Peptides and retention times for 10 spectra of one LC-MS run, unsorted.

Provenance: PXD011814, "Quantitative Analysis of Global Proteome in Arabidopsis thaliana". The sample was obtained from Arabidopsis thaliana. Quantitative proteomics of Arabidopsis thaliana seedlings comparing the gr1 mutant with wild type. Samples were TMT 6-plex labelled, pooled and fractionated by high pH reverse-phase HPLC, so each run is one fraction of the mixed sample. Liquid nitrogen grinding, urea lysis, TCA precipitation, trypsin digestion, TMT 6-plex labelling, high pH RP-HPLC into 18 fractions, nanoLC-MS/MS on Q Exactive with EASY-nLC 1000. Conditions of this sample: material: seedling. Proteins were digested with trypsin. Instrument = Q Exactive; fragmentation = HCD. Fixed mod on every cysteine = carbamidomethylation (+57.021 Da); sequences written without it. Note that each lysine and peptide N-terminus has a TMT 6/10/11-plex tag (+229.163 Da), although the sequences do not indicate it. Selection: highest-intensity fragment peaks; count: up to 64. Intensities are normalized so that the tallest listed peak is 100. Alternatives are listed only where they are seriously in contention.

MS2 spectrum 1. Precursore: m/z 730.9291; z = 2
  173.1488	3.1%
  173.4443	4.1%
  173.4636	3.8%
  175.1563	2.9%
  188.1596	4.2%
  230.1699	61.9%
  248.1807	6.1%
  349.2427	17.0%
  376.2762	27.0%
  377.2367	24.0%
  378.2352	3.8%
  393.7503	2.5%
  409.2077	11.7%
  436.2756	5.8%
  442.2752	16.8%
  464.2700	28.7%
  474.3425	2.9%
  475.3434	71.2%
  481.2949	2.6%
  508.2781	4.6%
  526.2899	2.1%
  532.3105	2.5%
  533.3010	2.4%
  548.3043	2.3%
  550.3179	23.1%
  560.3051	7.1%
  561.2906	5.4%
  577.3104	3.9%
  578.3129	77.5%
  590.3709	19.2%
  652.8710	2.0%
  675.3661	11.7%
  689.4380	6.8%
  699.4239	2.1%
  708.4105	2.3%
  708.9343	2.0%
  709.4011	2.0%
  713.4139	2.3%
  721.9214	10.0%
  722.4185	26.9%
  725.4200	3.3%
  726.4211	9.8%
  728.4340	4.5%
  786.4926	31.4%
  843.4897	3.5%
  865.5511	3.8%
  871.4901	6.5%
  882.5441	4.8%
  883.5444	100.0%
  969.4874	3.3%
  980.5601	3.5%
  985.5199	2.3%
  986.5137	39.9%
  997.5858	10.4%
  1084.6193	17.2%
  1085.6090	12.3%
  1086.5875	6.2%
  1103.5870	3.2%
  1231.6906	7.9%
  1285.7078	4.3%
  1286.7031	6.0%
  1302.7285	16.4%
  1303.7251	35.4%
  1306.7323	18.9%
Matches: {"FSNPPVDVK": "99%"}
Explained peaks:
y1: 376.28
y2: 475.34
y3: 590.37
y4: 689.44
y5: 786.49
y5 2+: 393.75
y6: 883.54
y6 2+: 442.28
y7: 997.59
y8: 1084.62
b1: 377.24
b2: 464.27
b3: 578.31
b4: 675.37
b6: 871.49
b7: 986.51
y7-NH3: 980.56
b3-H2O: 560.31
b3-NH3: 561.29
b7-NH3: 969.49
a1: 349.24
a2: 436.28
a3: 550.32
a6: 843.49
parent-H2O 2+: 721.92
parent-NH3 2+: 722.42
internal-PPVD: 409.21
internal-PPVDV: 508.28
tag ion: 230.17
Elution time: 23.0 minutes

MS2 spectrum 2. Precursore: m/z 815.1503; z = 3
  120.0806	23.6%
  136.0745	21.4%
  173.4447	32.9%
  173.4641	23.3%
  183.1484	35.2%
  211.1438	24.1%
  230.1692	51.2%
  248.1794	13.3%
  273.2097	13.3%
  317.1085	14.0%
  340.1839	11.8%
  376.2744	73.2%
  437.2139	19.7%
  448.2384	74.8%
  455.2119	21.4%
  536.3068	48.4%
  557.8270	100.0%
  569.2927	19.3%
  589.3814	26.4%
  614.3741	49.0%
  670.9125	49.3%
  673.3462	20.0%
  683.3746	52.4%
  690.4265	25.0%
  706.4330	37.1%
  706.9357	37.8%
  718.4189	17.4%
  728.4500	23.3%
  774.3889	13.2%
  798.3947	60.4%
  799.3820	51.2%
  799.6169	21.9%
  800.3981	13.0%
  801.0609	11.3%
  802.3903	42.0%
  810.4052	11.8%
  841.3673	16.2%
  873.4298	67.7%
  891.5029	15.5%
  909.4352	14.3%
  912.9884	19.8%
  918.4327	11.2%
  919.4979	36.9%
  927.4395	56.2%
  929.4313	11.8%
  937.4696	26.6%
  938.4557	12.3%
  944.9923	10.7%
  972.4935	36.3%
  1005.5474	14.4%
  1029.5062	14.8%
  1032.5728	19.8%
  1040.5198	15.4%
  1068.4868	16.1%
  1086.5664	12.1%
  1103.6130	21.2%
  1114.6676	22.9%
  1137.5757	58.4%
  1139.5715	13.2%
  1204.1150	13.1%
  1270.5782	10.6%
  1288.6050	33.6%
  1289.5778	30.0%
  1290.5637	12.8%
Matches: {"KDSPLDIIAINDTGGVK": "99%"}
Explained peaks:
y1: 376.27
y4: 589.38
y5: 690.43
y7: 919.50
y8: 1032.57
y9: 1103.61
b6: 1114.67
b6 2+: 557.83
b7 2+: 614.37
b8 2+: 670.91
b9 2+: 706.43
tag ion: 230.17
b9 2+ 13C: 706.94
Elution time: 30.1 minutes

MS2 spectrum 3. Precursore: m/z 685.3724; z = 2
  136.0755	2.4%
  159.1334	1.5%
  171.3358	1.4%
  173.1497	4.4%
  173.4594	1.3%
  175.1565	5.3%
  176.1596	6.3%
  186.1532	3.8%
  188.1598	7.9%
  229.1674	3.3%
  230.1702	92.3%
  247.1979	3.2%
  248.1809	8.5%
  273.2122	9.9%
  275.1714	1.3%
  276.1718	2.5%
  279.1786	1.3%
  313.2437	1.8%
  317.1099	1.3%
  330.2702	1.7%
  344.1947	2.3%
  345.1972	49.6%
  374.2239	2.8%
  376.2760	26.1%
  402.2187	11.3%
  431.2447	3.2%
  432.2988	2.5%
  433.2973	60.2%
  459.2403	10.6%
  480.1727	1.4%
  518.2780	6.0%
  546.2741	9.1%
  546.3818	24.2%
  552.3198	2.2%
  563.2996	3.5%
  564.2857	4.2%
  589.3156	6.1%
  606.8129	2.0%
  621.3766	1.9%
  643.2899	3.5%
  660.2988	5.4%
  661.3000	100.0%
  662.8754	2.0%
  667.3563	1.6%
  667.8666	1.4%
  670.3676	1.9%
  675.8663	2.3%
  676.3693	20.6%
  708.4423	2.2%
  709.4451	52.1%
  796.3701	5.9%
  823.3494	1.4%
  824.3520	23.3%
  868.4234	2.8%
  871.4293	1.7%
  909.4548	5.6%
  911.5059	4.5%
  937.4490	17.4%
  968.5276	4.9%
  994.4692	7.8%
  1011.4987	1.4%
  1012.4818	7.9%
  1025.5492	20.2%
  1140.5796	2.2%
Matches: {"DGGSDYLGK": "99%"}
Explained peaks:
y1: 376.28
y2: 433.30
y3: 546.38
y4: 709.45
y6: 911.51
y7: 968.53
y8: 1025.55
b1: 345.20
b2: 402.22
b3: 459.24
b4: 546.27
b5: 661.30
b7: 937.45
b8: 994.47
b5-H2O: 643.29
a2: 374.22
a3: 431.24
a4: 518.28
a7: 909.45
parent-H2O 2+: 676.37
internal-GGSD: 317.11
immonium Y: 136.08
tag ion: 230.17
Elution time: 19.7 minutes

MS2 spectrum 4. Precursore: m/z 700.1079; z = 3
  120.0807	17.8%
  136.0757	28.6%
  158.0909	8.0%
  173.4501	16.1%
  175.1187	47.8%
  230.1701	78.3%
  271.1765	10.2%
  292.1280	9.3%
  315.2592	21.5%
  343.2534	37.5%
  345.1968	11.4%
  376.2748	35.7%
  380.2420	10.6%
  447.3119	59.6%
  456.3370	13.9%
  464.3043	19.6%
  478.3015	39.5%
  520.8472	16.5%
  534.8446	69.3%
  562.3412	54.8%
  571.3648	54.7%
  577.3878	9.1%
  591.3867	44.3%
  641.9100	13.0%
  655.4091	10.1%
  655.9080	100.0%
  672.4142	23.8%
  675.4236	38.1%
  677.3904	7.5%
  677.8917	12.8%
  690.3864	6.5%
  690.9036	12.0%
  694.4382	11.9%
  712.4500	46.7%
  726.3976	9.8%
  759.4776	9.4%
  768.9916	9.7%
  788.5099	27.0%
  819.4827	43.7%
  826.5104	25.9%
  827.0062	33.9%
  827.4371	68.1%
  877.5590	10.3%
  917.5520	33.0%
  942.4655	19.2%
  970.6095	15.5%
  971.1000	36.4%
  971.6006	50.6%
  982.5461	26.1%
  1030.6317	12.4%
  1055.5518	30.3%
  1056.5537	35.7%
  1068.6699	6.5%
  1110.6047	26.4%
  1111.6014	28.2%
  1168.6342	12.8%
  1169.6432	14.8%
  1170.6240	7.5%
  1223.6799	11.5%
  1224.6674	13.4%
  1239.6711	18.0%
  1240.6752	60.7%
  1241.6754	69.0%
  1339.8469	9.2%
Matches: {"DGKPVLIELIDAK": "99%"}
Explained peaks:
y1: 376.27
y2: 447.31
y3: 562.34
y4: 675.42
y5: 788.51
y6: 917.55
y7: 1030.63
y10: 1339.85
y12 2+: 877.56
b1: 345.20
b3: 759.48
b3 2+: 380.24
b5 2+: 478.30
b6: 1068.67
b6 2+: 534.84
b7 2+: 591.39
b8 2+: 655.91
b9 2+: 712.45
b10 2+: 768.99
b11 2+: 826.51
parent-NH3 3+: 694.44
tag ion: 230.17
b11 2+ 13C: 827.01
Elution time: 33.0 minutes

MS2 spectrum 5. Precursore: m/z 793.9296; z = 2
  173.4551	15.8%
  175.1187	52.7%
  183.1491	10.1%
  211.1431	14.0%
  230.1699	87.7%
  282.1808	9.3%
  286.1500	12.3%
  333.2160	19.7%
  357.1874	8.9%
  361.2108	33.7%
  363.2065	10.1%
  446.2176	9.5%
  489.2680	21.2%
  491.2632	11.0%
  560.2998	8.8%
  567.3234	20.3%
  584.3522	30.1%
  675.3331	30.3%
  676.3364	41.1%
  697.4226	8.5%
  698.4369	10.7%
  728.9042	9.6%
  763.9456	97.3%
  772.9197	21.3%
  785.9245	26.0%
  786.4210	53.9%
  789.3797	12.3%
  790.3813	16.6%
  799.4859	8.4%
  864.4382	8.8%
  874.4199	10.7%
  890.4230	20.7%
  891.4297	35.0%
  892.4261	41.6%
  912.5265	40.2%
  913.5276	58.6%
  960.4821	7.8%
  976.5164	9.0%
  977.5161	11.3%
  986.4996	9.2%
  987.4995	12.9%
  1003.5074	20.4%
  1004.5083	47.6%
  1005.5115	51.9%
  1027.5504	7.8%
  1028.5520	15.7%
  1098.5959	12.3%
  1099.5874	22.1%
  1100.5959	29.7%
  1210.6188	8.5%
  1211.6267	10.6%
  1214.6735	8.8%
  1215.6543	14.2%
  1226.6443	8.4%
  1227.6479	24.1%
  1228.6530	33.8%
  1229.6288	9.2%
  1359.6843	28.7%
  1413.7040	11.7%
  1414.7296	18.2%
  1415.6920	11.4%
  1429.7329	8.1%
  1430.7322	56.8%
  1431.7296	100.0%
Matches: {"MQADNTLPLAQR": "99%"}
Explained peaks:
y1: 175.12
y5: 584.35
y8: 912.53
y9: 1027.55
y10: 1098.60
y11: 1226.64
b1: 361.21
b2: 489.27
b3: 560.30
b4: 675.33
b5: 789.38
b6: 890.42
b7: 1003.51
y2-NH3: 286.15
y3-NH3: 357.19
y5-NH3: 567.32
a1: 333.22
internal-PLA: 282.18
tag ion: 230.17
Elution time: 21.9 minutes

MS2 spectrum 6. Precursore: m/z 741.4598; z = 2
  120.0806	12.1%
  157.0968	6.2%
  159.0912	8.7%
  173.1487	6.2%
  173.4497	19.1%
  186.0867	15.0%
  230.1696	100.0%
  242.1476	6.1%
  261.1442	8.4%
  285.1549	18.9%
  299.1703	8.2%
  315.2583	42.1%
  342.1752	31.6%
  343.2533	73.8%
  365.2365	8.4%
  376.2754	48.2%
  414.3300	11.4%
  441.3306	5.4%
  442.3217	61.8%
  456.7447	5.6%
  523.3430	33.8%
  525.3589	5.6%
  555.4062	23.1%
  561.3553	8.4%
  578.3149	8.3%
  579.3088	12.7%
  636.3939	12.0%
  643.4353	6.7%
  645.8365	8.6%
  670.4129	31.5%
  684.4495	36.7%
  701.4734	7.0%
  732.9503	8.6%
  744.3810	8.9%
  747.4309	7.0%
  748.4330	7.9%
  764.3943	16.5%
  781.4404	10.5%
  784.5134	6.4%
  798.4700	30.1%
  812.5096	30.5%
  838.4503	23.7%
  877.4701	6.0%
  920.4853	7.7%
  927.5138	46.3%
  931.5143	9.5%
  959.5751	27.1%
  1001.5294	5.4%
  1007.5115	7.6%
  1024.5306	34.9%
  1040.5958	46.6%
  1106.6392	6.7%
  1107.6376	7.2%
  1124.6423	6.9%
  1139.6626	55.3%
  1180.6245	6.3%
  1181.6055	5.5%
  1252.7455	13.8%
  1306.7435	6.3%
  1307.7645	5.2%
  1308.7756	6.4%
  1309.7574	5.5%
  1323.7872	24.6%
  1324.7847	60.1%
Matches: {"IVIEQFFK": "99%"}
Explained peaks:
y1: 376.28
y2: 523.34
y3: 670.41
y4: 798.47
y5: 927.51
y6: 1040.60
y7: 1139.66
b1: 343.25
b2: 442.32
b3: 555.41
b4: 684.45
b5: 812.51
b6: 959.58
b7: 1106.64
y4-NH3: 781.44
a1: 315.26
a2: 414.33
a5: 784.51
parent-NH3 2+: 732.95
immonium F: 120.08
tag ion: 230.17
b7 13C: 1107.64
Elution time: 34.5 minutes

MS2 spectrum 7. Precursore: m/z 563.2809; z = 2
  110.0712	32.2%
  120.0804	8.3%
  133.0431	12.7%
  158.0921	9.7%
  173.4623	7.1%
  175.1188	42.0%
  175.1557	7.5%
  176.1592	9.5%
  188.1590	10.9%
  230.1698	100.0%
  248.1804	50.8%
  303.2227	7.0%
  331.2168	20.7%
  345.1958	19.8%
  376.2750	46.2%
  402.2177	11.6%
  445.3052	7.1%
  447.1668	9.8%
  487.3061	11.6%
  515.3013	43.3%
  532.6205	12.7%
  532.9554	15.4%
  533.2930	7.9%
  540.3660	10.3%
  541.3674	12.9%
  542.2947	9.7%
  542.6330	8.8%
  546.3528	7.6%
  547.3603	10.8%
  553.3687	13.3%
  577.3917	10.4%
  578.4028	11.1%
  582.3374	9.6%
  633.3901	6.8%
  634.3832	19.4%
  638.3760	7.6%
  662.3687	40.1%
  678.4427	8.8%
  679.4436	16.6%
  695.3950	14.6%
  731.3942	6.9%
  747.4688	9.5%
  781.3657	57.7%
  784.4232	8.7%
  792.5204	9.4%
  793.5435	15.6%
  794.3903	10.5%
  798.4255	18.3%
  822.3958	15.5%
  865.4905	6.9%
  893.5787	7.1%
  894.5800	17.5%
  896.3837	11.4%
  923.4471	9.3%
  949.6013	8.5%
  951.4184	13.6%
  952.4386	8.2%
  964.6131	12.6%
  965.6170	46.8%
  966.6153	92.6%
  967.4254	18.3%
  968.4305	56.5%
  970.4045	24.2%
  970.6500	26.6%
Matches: {"DGLFCER": "99%"}
Explained peaks:
y1: 175.12
y6: 781.37
b1: 345.20
b2: 402.22
b3: 515.30
b4: 662.37
b5: 822.40
y1-NH3: 158.09
y3-NH3: 447.17
a3: 487.31
immonium F: 120.08
immonium C(cam): 133.04
tag ion: 230.17
Elution time: 21.6 minutes

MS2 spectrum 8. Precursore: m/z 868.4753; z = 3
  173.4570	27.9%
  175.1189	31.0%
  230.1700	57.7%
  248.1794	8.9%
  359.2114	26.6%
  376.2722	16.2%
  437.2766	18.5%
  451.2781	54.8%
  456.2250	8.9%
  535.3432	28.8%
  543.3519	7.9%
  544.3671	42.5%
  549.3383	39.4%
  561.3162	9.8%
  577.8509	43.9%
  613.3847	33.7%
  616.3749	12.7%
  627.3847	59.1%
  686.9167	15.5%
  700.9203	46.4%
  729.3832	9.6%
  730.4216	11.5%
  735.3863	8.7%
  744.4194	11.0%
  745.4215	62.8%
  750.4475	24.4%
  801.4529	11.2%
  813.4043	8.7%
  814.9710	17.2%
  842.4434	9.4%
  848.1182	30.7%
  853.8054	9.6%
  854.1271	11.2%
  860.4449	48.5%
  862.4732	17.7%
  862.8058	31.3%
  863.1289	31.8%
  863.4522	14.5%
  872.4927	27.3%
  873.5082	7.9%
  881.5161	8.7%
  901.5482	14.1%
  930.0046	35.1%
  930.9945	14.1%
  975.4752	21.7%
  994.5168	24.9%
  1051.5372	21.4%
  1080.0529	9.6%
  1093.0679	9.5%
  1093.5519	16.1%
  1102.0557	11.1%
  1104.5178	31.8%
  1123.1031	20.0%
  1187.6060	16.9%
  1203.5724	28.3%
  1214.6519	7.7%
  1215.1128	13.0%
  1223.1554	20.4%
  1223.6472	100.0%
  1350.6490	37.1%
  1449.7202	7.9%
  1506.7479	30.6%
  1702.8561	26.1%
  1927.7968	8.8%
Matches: {"EGGAKPVGVFVEDDENTILR": "99%"}
Explained peaks:
y1: 175.12
y5: 616.37
y6: 745.42
y7: 860.44
y8: 975.48
y9: 1104.52
y10: 1203.57
y11: 1350.65
y12: 1449.72
y13: 1506.75
y15: 1702.86
y19 2+: 1123.10
b1: 359.21
b5: 901.55
b5 2+: 451.28
b7 2+: 549.34
b8 2+: 577.85
b9 2+: 627.38
b10 2+: 700.92
b11 2+: 750.45
b12 2+: 814.97
b13 2+: 872.49
b14 2+: 930.00
b15 2+: 994.52
b16 2+: 1051.54
b17 2+: 1102.06
y7-H2O: 842.44
b17-H2O 2+: 1093.07
b17-NH3 2+: 1093.55
parent-H2O 3+: 862.47
parent-NH3 3+: 862.81
tag ion: 230.17
Elution time: 27.7 minutes

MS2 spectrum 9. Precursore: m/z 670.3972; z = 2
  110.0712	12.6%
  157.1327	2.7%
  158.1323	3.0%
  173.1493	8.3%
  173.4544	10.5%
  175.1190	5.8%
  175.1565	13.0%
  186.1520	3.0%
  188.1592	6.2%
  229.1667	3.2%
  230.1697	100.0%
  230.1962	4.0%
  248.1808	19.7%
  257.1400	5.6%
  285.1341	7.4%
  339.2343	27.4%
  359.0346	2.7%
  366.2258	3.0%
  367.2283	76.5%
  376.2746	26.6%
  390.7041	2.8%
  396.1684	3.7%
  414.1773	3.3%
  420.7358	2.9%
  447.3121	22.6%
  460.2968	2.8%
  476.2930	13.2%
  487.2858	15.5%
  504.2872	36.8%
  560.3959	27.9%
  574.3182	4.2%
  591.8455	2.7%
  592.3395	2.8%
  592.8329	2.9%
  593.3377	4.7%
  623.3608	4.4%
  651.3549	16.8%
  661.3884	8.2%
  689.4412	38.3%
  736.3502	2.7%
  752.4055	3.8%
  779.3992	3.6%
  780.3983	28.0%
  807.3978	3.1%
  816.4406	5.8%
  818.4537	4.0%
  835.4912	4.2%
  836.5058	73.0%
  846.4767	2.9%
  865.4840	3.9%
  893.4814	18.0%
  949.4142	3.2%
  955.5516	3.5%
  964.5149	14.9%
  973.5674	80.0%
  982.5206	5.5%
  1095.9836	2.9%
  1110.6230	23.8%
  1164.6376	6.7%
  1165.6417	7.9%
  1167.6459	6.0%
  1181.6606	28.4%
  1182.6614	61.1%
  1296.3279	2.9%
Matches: {"HHFELAK": "99%"}
Explained peaks:
y1: 376.27
y2: 447.31
y3: 560.40
y4: 689.44
y5: 836.51
y6: 973.57
y6 2+: 487.29
b1: 367.23
b2: 504.29
b3: 651.35
b4: 780.40
b4 2+: 390.70
b5: 893.48
b6: 964.51
y6-H2O: 955.55
a1: 339.23
a2: 476.29
a3: 623.36
a4: 752.41
a5: 865.48
parent-H2O 2+: 661.39
internal-HF-CO: 257.14
internal-HF: 285.13
internal-HFE-H2O: 396.17
internal-HFE: 414.18
immonium H: 110.07
tag ion: 230.17
Elution time: 16.0 minutes

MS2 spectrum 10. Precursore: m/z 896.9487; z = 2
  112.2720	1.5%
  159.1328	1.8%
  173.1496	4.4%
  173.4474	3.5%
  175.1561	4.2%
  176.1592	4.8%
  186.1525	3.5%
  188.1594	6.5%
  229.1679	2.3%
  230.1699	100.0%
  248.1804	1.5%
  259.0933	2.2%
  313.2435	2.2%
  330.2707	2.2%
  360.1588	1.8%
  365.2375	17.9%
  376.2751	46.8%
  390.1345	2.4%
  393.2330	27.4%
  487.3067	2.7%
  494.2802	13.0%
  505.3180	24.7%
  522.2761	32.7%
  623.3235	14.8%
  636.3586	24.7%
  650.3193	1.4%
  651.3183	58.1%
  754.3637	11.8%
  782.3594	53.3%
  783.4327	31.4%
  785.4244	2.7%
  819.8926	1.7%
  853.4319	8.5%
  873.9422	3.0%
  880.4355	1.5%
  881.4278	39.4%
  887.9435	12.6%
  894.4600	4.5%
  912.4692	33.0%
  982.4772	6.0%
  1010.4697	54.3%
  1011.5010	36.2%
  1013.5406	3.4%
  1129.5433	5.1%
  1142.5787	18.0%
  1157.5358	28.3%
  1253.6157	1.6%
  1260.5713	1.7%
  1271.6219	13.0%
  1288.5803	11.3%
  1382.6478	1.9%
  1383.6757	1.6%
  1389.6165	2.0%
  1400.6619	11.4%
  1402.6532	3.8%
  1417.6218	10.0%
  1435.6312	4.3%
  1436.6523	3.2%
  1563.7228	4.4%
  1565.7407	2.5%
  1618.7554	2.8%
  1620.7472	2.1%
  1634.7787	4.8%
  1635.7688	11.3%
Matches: {"YEEMVEFMEK": "99%"}
Explained peaks:
y1: 376.28
y2: 505.32
y3: 636.36
y4: 783.43
y5: 912.47
y7: 1142.58
y8: 1271.62
y9: 1400.66
b1: 393.23
b2: 522.28
b3: 651.32
b4: 782.36
b5: 881.43
b6: 1010.47
b7: 1157.54
b8: 1288.58
b9: 1417.62
y2-H2O: 487.31
y5-H2O: 894.46
y8-H2O: 1253.62
y9-H2O: 1382.65
a1: 365.24
a2: 494.28
a3: 623.32
a4: 754.36
a5: 853.43
a6: 982.48
a7: 1129.54
parent-H2O 2+: 887.94
internal-EE: 259.09
internal-EMV: 360.16
internal-EEM: 390.13
tag ion: 230.17
Elution time: 33.4 minutes